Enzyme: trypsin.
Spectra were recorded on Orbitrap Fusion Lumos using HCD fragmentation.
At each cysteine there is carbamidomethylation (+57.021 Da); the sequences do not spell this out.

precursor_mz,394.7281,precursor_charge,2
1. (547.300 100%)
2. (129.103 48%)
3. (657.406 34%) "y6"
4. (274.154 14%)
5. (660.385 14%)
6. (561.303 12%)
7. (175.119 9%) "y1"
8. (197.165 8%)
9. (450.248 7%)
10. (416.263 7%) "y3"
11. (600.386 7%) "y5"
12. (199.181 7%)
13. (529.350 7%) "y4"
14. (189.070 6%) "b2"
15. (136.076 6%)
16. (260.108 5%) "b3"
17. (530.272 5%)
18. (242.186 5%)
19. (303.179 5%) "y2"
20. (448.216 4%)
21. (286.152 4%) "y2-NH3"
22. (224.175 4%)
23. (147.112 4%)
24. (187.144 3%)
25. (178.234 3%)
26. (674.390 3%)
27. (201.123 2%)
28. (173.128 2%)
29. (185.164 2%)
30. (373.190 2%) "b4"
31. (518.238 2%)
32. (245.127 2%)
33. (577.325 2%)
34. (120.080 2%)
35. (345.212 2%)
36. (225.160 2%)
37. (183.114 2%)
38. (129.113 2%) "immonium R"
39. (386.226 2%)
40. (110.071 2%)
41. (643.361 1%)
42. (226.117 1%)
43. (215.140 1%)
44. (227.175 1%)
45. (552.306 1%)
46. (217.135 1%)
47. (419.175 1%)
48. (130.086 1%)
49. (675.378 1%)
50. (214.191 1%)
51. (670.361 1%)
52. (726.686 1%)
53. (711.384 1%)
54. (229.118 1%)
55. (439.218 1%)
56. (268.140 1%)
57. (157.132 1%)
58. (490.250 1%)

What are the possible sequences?
MGALLQR
Estimated probability: 99%

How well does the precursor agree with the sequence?
Calculation gives m/z 394.7260, hence an error of +5.3 ppm.

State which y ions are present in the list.
y1, y2, y3, y4, y5 and y6.

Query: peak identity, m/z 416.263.
m/z: 416.263 | Ion: y3 | Description: the last 3 residues (LQR), charge 1+

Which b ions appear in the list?
b2, b3 and b4.